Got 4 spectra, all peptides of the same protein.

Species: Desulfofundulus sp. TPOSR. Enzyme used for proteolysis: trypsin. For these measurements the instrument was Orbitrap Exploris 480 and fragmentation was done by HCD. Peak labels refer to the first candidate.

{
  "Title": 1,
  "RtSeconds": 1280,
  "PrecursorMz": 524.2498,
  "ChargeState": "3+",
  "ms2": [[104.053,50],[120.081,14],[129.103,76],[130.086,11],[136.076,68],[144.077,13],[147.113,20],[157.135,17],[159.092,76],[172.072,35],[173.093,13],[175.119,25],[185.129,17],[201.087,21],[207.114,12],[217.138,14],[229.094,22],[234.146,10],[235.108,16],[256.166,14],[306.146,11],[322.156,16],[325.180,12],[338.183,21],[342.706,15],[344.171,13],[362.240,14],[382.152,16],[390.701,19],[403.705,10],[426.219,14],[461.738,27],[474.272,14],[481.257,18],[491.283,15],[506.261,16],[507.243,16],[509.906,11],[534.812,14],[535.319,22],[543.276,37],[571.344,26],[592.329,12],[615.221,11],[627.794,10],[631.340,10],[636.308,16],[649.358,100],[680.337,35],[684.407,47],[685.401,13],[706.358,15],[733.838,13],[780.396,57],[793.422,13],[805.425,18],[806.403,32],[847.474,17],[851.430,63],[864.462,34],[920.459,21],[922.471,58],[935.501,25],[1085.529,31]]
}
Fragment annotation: {"147.11": "y(1)", "234.15": "y(2)", "362.24": "y(3)", "491.28": "y(4)", "592.33": "y(5)", "649.36": "y(6)", "325.18": "y(6)^2", "780.40": "y(7)", "390.70": "y(7)^2", "851.43": "y(8)", "426.22": "y(8)^2", "922.47": "y(9)", "461.74": "y(9)^2", "1085.53": "y(10)", "543.28": "y(10)^2", "636.31": "y(11)^2", "172.07": "b(2)", "229.09": "b(3)", "129.10": "y(1)-H2O", "130.09": "y(1)-NH3", "631.34": "y(6)-H2O", "627.79": "y(11)-NH3^2", "144.08": "a(2)", "207.11": "internal YA-CO", "235.11": "internal YA", "306.15": "internal YAA", "104.05": "M immonium", "136.08": "Y immonium", "159.09": "W immonium"}
Best candidate: NGGAWYAAMGTEKSK (confident)

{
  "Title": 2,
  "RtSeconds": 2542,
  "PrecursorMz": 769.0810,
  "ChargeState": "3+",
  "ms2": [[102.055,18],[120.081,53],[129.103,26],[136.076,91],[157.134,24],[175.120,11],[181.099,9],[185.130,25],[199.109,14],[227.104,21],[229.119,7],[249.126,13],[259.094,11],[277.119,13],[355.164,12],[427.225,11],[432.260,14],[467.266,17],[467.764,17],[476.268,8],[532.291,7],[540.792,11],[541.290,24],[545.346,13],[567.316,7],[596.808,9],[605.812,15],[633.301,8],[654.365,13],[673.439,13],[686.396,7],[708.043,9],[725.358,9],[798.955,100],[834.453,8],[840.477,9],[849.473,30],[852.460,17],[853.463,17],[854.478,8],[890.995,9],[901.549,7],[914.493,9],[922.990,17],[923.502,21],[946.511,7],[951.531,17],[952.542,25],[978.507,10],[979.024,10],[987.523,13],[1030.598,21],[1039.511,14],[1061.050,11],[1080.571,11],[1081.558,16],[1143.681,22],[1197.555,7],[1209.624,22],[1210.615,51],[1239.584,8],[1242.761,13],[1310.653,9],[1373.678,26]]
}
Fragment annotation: {"175.12": "y(1)", "432.26": "y(4)", "545.35": "y(5)", "673.44": "y(6)", "901.55": "y(8)", "1030.60": "y(9)", "1143.68": "y(10)", "1242.76": "y(11)", "798.96": "y(14)^2", "849.47": "y(15)^2", "922.99": "y(16)^2", "987.52": "y(17)^2", "1061.05": "y(18)^2", "185.13": "b(2)", "840.48": "y(15)-H2O^2", "891.00": "y(16)-CH4SO^2", "914.49": "y(16)-NH3^2", "978.51": "y(17)-H2O^2", "157.13": "a(2)", "355.16": "internal PEQ", "567.32": "internal PEQVI", "102.06": "E immonium", "120.08": "F immonium"}
Best candidate: ALFEM[Oxidation]TPEQVIEEVKISGLR (confident)

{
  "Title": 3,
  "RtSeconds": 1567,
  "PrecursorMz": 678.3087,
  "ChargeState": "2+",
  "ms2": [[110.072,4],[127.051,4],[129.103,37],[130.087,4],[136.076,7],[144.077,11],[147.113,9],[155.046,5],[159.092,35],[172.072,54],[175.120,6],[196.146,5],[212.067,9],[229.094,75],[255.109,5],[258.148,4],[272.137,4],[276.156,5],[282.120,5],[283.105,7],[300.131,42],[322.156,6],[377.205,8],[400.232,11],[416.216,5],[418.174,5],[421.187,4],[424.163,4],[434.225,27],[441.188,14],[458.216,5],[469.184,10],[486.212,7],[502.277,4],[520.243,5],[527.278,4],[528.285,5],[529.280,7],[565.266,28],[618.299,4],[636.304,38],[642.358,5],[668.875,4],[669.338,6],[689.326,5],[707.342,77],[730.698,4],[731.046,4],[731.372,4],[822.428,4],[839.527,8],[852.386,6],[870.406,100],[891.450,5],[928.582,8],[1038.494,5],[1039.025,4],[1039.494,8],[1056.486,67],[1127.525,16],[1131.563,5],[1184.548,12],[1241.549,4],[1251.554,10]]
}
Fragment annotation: {"147.11": "y(1)", "276.16": "y(2)", "377.21": "y(3)", "434.23": "y(4)", "565.27": "y(5)", "636.30": "y(6)", "707.34": "y(7)", "870.41": "y(8)", "1056.49": "y(9)", "1127.53": "y(10)", "1184.55": "y(11)", "172.07": "b(2)", "229.09": "b(3)", "300.13": "b(4)", "486.21": "b(5)", "129.10": "y(1)-H2O", "130.09": "y(1)-NH3", "258.15": "y(2)-H2O", "416.22": "y(4)-H2O", "618.30": "y(6)-H2O", "689.33": "y(7)-H2O", "155.05": "b(2)-NH3", "212.07": "b(3)-NH3", "282.12": "b(4)-H2O", "283.11": "b(4)-NH3", "469.18": "b(5)-NH3", "144.08": "a(2)", "272.14": "a(4)", "458.22": "a(5)", "421.19": "internal AWY", "136.08": "Y immonium", "159.09": "W immonium"}
Best candidate: NGGAWYAAMGTEK (confident)

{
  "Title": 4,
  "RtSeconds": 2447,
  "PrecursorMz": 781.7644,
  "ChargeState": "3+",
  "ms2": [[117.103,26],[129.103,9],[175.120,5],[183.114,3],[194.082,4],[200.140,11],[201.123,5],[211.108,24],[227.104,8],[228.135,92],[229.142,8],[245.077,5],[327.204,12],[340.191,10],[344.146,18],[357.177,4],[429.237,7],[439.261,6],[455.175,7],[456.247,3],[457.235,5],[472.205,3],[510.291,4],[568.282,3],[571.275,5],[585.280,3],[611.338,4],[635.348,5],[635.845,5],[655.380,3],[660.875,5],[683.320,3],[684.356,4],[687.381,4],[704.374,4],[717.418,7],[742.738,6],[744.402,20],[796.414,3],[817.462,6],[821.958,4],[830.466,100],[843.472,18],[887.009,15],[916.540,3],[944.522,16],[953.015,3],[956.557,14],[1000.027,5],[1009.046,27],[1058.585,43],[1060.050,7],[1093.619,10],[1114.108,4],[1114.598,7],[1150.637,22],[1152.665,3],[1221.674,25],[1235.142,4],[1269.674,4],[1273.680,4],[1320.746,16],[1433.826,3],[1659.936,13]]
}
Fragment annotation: {"175.12": "y(1)", "687.38": "y(6)", "744.40": "y(7)", "843.47": "y(8)", "956.56": "y(9)", "1093.62": "y(10)", "1150.64": "y(11)", "1221.67": "y(12)", "611.34": "y(12)^2", "1320.75": "y(13)", "660.88": "y(13)^2", "1433.83": "y(14)", "717.42": "y(14)^2", "1659.94": "y(16)", "830.47": "y(16)^2", "887.01": "y(17)^2", "944.52": "y(18)^2", "1009.05": "y(19)^2", "1058.59": "y(20)^2", "228.14": "b(2)", "327.20": "b(3)", "456.25": "b(4)", "571.28": "b(5)", "684.36": "b(6)", "821.96": "y(16)-NH3^2", "211.11": "b(2)-NH3", "200.14": "a(2)", "227.10": "internal PE", "245.08": "internal ED", "340.19": "internal IPE", "344.15": "internal VED", "357.18": "internal QVE", "457.24": "internal VEDI", "472.21": "internal QVED", "510.29": "internal PEIVA"}
Best candidate: VQVEDIPEIVAGHLVGGQVVER (confident)

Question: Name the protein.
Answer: NADH-quinone oxidoreductase subunit F (SAMN02745219_03254, A0A1M6LVU7, Desulfofundulus thermosubterraneus).

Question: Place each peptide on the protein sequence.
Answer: VQVEDIPEIVAGHLVGGQVVER (123-144), ALFEMTPEQVIEEVKISGLR (199-218), NGGAWYAAMGTEK (388-400), NGGAWYAAMGTEKSK (388-402).

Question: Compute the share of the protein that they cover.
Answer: That is 57 of 650 residues, so 9%.